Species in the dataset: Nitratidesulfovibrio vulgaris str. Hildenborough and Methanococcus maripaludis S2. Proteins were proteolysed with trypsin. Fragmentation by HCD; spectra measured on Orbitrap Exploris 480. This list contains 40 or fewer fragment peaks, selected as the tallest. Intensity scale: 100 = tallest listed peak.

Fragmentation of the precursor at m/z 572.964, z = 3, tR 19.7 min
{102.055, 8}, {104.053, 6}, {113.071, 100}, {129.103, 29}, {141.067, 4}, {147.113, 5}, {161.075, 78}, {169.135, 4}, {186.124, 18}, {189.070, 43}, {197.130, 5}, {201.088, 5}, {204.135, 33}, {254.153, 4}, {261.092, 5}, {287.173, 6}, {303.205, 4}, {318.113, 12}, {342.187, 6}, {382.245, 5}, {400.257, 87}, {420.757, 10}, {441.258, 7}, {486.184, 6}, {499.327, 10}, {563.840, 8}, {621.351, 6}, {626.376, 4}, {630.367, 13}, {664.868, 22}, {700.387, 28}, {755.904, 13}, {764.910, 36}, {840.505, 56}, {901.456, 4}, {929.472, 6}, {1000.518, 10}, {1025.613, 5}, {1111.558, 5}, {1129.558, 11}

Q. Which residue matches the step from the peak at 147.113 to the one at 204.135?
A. The observed gap, 57.022, agrees with the residue mass of glycine (G), 57.021.

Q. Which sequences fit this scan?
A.
- GMEASDTGKPIMVPVGK (confidence 0.99)

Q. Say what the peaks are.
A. y4 at 400.257 | a2 at 161.075 | y8 at 840.505 | b2 at 189.070 | y15(2+) at 764.910 | y2 at 204.135 | y1-18 at 129.103 | y14(2+) at 700.387 | y13(2+) at 664.868 | y2-18 at 186.124 | y6 at 630.367 | y15-18(2+) at 755.904 | b3 at 318.113 | y8(2+) at 420.757 | y5 at 499.327 | immonium E at 102.055 | y11(2+) at 563.840 | int. PIMV at 441.258 | int. TGK at 287.173 | immonium M at 104.053 | int. PIM at 342.187 | y12(2+) at 621.351 | y10 at 1025.613 | int. VP at 197.130 | int. ME at 261.092 | int. EA at 201.088 | y4-18 at 382.245 | y1 at 147.113 | y3 at 303.205 | int. VP-28 at 169.135 | int. PVG at 254.153